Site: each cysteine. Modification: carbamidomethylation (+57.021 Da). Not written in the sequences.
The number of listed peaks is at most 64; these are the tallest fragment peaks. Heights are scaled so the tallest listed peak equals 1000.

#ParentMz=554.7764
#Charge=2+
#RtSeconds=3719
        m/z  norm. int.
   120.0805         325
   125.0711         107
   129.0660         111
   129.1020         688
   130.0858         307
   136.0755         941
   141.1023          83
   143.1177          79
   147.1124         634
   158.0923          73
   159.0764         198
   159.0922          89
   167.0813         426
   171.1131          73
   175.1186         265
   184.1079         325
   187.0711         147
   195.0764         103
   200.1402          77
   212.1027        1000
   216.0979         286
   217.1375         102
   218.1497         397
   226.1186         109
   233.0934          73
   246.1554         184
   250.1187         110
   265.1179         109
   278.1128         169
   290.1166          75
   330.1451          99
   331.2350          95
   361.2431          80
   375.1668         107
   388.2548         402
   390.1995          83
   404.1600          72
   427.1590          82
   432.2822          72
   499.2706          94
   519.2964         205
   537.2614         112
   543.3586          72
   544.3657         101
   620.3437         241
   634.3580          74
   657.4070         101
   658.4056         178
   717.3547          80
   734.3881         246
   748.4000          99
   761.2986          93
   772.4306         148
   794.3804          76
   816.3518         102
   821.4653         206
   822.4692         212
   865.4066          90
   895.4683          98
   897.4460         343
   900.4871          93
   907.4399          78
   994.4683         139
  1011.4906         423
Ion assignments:
m/z 147.1124: y1
m/z 218.1497: y2
m/z 331.2350: y3
m/z 388.2548: y4
m/z 519.2964: y5
m/z 620.3437: y6
m/z 734.3881: y7
m/z 897.4460: y8
m/z 1011.4906: y9
m/z 212.1027: b2
m/z 375.1668: b3
m/z 129.1020: y1-H2O
m/z 130.0858: y1-NH3
m/z 200.1402: y2-H2O
m/z 717.3547: y7-NH3
m/z 994.4683: y9-NH3
m/z 195.0764: b2-NH3
m/z 761.2986: b7-NH3
m/z 184.1079: a2
m/z 143.1177: int. GL-CO
m/z 171.1131: int. GL
m/z 216.0979: int. NT
m/z 233.0934: int. TM
m/z 250.1187: int. NY-CO
m/z 278.1128: int. NY
m/z 290.1166: int. TMG
m/z 404.1600: int. NTMG
m/z 136.0755: immonium Y
Candidates:
  PNYNTMGLAK	very strong
Formula: C48H77N13O15S; Precursor mass error: -0.0 ppm; Bonds covered: 9 of 9; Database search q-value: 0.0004; Source protein: Enoyl-[acyl-carrier-protein] reductase [NADH] (fabI, Q1LLF0); Taxon: Cupriavidus metallidurans; Measured neutral mass: 1107.538 Da; Cleavage: one end was not made by the enzyme; Order taken from the database: none

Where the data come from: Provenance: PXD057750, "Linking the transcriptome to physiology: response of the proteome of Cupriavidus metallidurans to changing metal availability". Taxon: Cupriavidus metallidurans CH34. The sample: medium: Tris-buffered mineral salt medium with sodium gluconate. The peptides come from proteins digested with trypsin. For these measurements the instrument was Orbitrap Exploris 480 and fragmentation was done by HCD.